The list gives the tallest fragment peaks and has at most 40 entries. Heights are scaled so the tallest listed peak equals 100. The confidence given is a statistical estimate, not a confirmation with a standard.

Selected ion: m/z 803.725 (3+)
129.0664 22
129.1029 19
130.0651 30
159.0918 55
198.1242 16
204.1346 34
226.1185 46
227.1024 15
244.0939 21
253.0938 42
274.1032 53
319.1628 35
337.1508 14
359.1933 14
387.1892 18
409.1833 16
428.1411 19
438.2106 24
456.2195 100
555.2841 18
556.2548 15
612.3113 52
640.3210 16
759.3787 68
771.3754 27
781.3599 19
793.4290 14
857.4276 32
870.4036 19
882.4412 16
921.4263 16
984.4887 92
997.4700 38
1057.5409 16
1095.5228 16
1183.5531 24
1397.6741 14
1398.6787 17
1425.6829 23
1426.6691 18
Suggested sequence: AGDSNVARPEWLEPQFGVHDGK, 99%
Mods: none | Molecular formula: C106H157N31O34 | Monoisotopic mass: 2408.1509 Da | Intensity explained: 75% | Bond coverage: 12 of 21 | From protein: DNA gyrase subunit A (gyrA, B4EZ29) | Species: Proteus mirabilis | Measured neutral mass: 2408.153 Da
Fragment matches: 204.1346 y2, 319.1628 y3, 456.2195 y4, 555.2841 y5, 612.3113 y6, 759.3787 y7, 984.4887 y9, 129.0664 b2, 244.0939 b3, 771.3754 b8, 997.4700 b10, 1183.5531 b11, 1425.6829 b13, 129.1029 y1-H2O, 438.2106 y4-H2O, 870.4036 y8-NH3, 1095.5228 y10-H2O, 428.1411 b5-NH3, 1397.6741 a13, 198.1242 PQ-CO internal, 226.1185 PQ internal, 227.1024 PE internal, 253.0938 HD internal, 409.1833 GVHD internal, 159.0918 Imm-W, 1398.6787 a13 13C

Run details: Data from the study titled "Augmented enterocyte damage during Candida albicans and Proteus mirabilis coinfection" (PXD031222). The study's record names Candida albicans and Proteus mirabilis HI4320. Pellets were bead-beaten in SDS lysis buffer; supernatants were concentrated on C4 SPE. Proteins were reduced, alkylated, acetone-precipitated and digested with trypsin/LysC. Nano-LC on a 50 cm C18 column, positive ESI, Q Exactive HF data-dependent Top15 HCD, label-free. Sample details: strain: HI4320; medium: KBM cell culture medium; treatment: none (unconditioned medium); time: 5 h. Peptides were produced with trypsin as the protease. For these measurements the instrument was Q Exactive HF.